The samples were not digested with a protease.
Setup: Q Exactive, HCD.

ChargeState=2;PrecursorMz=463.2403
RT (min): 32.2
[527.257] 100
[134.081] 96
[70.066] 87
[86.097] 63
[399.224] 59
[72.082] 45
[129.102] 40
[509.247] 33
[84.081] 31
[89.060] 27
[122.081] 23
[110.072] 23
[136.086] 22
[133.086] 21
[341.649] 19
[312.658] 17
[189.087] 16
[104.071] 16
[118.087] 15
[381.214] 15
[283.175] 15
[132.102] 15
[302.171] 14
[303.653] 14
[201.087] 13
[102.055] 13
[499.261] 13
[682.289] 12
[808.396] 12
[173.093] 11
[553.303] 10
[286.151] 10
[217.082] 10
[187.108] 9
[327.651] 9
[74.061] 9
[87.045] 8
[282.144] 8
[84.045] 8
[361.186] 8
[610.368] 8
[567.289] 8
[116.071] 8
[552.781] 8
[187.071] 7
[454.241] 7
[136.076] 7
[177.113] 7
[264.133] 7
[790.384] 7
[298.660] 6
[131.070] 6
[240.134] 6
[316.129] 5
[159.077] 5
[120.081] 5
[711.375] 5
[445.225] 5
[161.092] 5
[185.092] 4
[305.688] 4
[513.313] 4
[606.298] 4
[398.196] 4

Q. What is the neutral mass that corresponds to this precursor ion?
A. The neutral mass is 924.466 Da, from (m/z − 1.00728) × 2.

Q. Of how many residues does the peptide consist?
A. Number of residues: 9.

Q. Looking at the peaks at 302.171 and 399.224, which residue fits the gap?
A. With a residue mass of 97.053, proline (P) matches the gap of 97.053.

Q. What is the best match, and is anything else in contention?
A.
1. REPGSPPSV - 99%

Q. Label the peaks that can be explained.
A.
| m/z | ion |
|---|---|
| 118.087 | y1 |
| 302.171 | y3 |
| 399.224 | y4 |
| 286.151 | b2 |
| 527.257 | b5 |
| 264.133 | b5 2+ |
| 312.658 | b6 2+ |
| 361.186 | b7 2+ |
| 808.396 | b8 |
| 187.108 | y2-H2O |
| 381.214 | y4-H2O |
| 509.247 | b5-H2O |
| 606.298 | b6-H2O |
| 303.653 | b6-H2O 2+ |
| 790.384 | b8-H2O |
| 499.261 | a5 |
| 185.092 | int. SP |
| 282.144 | int. SPP |
| 70.066 | imm. P |
| 72.082 | imm. V |
| 84.045 | imm. E-H2O |
| 102.055 | imm. E |

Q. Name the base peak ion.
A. At m/z 527.257 the ion is b5, which denotes the first 5 residues (REPGS), charge 1+.

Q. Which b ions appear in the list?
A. b2, b5, b6, b7 and b8.